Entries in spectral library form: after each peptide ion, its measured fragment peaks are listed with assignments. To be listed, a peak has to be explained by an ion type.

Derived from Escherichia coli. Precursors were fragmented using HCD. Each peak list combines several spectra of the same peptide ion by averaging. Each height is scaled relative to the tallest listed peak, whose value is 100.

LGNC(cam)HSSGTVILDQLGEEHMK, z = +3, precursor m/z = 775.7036
129.102[25%] "y1-H2O",
130.086[10%] "y1-NH3",
147.112[14%] "y1",
185.164[10%] "internal-VI-CO",
199.180[10%] "internal-IL-CO",
201.123[10%] "internal-TV",
213.159[10%] "internal-VI",
227.174[9%] "internal-IL",
229.118[13%] "internal-LD",
244.092[18%] "internal-DQ",
269.106[14%] "internal-HM",
278.153[12%] "y2",
415.212[26%] "y3",
448.686[16%] "b9-H2O++",
453.173[13%] "internal-GEEH",
477.722[11%] "y8-NH3++",
498.221[30%] "b10-H2O++",
507.230[22%] "b10++",
544.254[18%] "y4",
563.768[11%] "b11++",
669.280[8%] "b6",
673.292[9%] "y5",
677.815[8%] "b13++",
730.318[100%] "y6",
843.405[48%] "y7",
896.366[33%] "b9-H2O",
914.370[32%] "b9",
915.387[10%] "b9 M+1",
954.442[26%] "y8-NH3",
971.449[11%] "y8",
995.442[37%] "b10-H2O",
996.428[12%] "b10-NH3",
1013.449[70%] "b10",
1086.488[55%] "y9",
1126.528[42%] "b11",
1199.567[31%] "y10",
1312.640[10%] "y11",
1354.620[9%] "b13"
Match probability: 99%

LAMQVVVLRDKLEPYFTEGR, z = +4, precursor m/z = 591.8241
171.149[7%] "internal-VV-CO",
175.090[21%] "internal-AM-CO",
175.119[9%] "y1",
185.128[58%] "b2",
199.144[6%] "internal-VV",
200.139[14%] "internal-QV-CO",
203.085[12%] "internal-AM",
228.134[9%] "internal-QV",
232.140[29%] "y2",
233.128[15%] "internal-PY-CO",
260.106[67%] "internal-MQ",
261.125[8%] "internal-PY",
331.143[24%] "internal-AMQ",
359.175[21%] "internal-MQV",
361.182[11%] "y3",
430.209[8%] "internal-AMQV",
435.211[30%] "y7++",
458.245[6%] "internal-MQVV",
462.231[36%] "y4",
609.299[58%] "y5",
641.025[5%] "y16+++",
683.710[5%] "y17+++",
727.388[7%] "y18+++",
755.891[4%] "y12++",
772.360[24%] "y6",
812.425[9%] "y13++",
854.512[12%] "b8",
861.963[24%] "y14++",
869.415[100%] "y7",
902.991[5%] "y15-NH3++",
911.497[51%] "y15++",
961.030[50%] "y16++",
998.457[17%] "y8",
1016.550[9%] "y17-NH3++",
1025.063[16%] "y17++",
1111.543[7%] "y9"
Match probability: 99%

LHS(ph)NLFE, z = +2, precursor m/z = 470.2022
84.045[15%] "E-H2O immonium",
86.097[65%] "L/I immonium",
87.055[2%] "N immonium",
102.055[12%] "E immonium",
110.071[31%] "H immonium",
120.081[100%] "F immonium",
130.050[13%] "y1-H2O",
148.060[36%] "y1",
223.155[2%] "a2",
251.150[14%] "b2",
295.129[10%] "y2",
320.172[4%] "b3-H3PO4",
421.214[5%] "prec-H3PO4++",
434.214[15%] "b4-H3PO4",
504.192[1%] "a4",
532.190[8%] "b4",
547.298[11%] "b5-H3PO4",
617.280[7%] "a5",
645.274[11%] "b5",
694.367[4%] "b6-H3PO4"
Match probability: 99%